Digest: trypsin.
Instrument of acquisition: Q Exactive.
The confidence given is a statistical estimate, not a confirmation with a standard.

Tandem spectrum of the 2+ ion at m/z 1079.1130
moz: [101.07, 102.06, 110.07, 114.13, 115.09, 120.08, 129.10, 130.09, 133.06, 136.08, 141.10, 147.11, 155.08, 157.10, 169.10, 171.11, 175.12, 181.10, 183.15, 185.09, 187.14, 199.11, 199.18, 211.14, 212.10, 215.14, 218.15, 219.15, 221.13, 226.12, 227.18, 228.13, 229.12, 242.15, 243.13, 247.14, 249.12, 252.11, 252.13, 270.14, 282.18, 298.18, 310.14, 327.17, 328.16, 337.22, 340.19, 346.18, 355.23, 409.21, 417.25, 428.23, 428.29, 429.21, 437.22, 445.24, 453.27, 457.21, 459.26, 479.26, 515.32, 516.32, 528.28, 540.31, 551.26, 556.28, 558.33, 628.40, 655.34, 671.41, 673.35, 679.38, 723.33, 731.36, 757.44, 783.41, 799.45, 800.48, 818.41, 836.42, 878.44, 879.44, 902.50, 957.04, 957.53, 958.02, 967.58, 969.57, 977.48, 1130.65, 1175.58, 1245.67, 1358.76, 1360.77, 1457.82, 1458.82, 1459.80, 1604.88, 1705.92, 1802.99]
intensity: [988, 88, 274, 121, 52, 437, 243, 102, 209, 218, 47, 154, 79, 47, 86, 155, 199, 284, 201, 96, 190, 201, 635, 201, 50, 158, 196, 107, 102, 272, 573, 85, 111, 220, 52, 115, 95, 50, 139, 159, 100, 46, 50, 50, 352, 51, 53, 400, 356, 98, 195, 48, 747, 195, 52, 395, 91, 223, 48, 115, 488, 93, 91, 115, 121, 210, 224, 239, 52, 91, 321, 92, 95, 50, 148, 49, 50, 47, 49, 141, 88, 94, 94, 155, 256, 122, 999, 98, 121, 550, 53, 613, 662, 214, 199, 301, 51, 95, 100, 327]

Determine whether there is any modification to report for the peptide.
No, none.

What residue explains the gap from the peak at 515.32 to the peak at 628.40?
The residue matching the gap of 113.08 is leucine or isoleucine (L/I), residue mass 113.08.

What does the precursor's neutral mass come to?
2156.211 Da, obtained as 2 × (m/z − 1.00728).

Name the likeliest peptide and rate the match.
  LLQPTFVLDYPIEISPLAK - high, 99%

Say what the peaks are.
147.11 y1; 218.15 y2; 428.29 y4; 515.32 y5; 628.40 y6; 757.44 y7; 967.58 y9; 1130.65 y10; 1245.67 y11; 1358.76 y12; 1457.82 y13; 1604.88 y14; 1705.92 y15; 1802.99 y16; 227.18 b2; 355.23 b3; 129.10 y1-H2O; 130.09 y1-NH3; 337.22 b3-H2O; 199.18 a2; 157.10 internal SP-CO; 171.11 internal PT-CO; 181.10 internal PT-H2O; 183.15 internal PI-CO; 185.09 internal SP; 199.11 internal PT; 211.14 internal PI; 215.14 internal IE-CO; 219.15 internal FV-CO; 221.13 internal TF-CO; 226.12 internal QP; 229.12 internal LD; 242.15 internal LQ; 243.13 internal IE; 247.14 internal FV; 249.12 internal TF; 282.18 internal PLA; 298.18 internal ISP; 327.17 internal QPT; 328.16 internal PTF-H2O; 340.19 internal PIE; 346.18 internal PTF; 445.24 internal PTFV; 558.33 internal PTFVL; 673.35 internal PTFVLD; 101.07 Imm-Q; 102.06 Imm-E; 120.08 Imm-F; 136.08 Imm-Y; 1458.82 y13 isotope

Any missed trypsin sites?
Missed cleavages: none.

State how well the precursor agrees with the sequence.
From the calculated m/z, 1079.1139, an error of -0.9 ppm follows.

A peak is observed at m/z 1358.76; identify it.
It is y12 at m/z 1358.76: the last 12 residues (LDYPIEISPLAK), charge 1+.

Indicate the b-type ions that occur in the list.
b2 and b3.